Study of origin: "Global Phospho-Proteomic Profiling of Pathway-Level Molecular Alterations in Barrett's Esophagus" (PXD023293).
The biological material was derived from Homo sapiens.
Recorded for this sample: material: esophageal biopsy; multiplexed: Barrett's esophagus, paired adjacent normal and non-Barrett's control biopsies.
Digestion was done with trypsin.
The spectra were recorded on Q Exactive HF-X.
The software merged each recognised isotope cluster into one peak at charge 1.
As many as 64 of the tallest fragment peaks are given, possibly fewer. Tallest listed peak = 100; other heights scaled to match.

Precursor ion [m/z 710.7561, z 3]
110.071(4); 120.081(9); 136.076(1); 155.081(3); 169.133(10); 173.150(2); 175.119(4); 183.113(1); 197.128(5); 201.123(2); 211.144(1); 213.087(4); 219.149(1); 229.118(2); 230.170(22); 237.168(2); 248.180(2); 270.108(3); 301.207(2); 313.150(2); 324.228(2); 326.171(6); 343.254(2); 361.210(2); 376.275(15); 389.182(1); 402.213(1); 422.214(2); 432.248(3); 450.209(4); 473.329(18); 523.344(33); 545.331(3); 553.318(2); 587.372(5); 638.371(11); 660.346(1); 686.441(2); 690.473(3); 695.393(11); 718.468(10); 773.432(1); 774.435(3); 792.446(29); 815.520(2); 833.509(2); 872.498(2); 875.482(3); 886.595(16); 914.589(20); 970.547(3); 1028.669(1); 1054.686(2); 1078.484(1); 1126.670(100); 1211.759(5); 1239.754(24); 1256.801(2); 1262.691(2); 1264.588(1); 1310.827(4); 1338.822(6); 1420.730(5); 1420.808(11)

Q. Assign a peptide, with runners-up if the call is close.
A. [TMT6plex]-MK[TMT6plex]PVPDLVPGN[Deamidated]FK[TMT6plex] (confidence 99%)

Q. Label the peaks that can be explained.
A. 376.275 [y1], 523.344 [y2], 638.371 [y3], 695.393 [y4], 792.446 [y5], 361.210 [b1], 718.468 [b2], 815.520 [b3], 914.589 [b4], 1126.670 [b6], 1239.754 [b7], 1338.822 [b8], 690.473 [a2], 886.595 [a4], 1211.759 [a7], 1310.827 [a8], 155.081 [int PG], 169.133 [int PV-CO], 197.128 [int PV], 201.123 [int DL-CO], 213.087 [int PD], 229.118 [int DL], 270.108 [int PGN[Deamidated]], 326.171 [int PDL], 120.081 [F immonium], 230.170 [whole tag]